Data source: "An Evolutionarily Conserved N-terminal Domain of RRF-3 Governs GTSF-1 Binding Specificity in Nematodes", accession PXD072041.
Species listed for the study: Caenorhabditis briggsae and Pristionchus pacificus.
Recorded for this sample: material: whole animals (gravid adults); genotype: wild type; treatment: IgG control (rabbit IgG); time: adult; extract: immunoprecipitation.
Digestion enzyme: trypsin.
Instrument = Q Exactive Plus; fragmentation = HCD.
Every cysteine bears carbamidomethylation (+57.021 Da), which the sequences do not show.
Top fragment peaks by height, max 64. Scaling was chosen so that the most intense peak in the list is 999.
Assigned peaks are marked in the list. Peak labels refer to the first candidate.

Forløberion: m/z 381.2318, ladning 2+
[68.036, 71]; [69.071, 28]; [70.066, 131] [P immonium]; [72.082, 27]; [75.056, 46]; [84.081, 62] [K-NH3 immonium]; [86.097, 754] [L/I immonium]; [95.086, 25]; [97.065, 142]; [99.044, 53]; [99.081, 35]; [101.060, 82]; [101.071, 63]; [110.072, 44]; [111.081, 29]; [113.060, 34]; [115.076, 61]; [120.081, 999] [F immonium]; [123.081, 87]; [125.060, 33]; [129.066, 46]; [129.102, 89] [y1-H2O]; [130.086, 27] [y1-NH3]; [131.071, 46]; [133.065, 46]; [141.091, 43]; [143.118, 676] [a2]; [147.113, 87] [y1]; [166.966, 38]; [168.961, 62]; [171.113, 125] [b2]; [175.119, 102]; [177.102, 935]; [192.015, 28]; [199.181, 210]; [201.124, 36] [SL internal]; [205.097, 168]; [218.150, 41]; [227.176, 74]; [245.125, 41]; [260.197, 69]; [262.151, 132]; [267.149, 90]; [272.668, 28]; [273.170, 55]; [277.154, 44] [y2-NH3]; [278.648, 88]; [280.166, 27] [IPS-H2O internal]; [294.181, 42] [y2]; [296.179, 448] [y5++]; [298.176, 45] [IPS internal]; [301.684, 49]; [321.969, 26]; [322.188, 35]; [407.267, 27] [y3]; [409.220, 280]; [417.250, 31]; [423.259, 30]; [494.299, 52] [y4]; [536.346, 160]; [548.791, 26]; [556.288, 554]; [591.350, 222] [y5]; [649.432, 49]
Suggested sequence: GIPSLFK - 95%
Monoisotopic mass: 760.4483 Da
Intensity explained: 47%
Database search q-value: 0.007
Precursor neutral mass: 760.449 Da